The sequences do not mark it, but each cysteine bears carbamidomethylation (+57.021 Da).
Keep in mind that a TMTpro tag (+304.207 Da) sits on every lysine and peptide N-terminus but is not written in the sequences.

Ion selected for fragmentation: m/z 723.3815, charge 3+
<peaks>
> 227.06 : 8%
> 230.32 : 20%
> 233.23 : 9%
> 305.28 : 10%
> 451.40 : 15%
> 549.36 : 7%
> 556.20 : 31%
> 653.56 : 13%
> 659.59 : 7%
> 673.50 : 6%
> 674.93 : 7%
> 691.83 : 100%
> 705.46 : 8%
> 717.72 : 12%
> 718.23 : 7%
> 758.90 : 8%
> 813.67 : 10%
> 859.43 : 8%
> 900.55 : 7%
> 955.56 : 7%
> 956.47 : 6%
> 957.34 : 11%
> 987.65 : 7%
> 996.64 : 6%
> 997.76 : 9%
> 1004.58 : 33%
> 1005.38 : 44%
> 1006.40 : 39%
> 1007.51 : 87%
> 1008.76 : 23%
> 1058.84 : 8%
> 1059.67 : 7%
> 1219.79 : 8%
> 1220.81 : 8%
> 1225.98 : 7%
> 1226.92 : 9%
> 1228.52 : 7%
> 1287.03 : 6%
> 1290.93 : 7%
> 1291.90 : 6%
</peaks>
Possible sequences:
1) KEEDASSCSDK [0.90]
PTMs: only the fixed ones; Chemical formula: C71[13C]21H153N17[15N]6O33S; Precursor error: -1.0 ppm; Explained intensity: 20%; Backbone bonds with an ion: 6 of 10; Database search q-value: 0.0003; Organism: Mus musculus; Observed mass: 2167.123 Da; Residues whose order the peaks leave open: K1-D4, S9-D10
Ion assignments:
* 451.40 = y1
* 549.36 = y2-NH3
* 556.20 = b4 2+
* 653.56 = y3
* 717.72 = parent-H2O 3+
* 813.67 = y4
* 859.43 = b10 2+
* 900.55 = y5
* 987.65 = y6
* 1058.84 = y7
* 1059.67 = y7 iso1

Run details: The biological source of the sample is Mus musculus. The sample: material: cerebellum; tmt mix: wild type and Fmr1 knockout. The proteins were cleaved with trypsin. Instrument: Orbitrap Eclipse; fragmentation: HCD. Fragment m/z values are accurate only to about 0.5.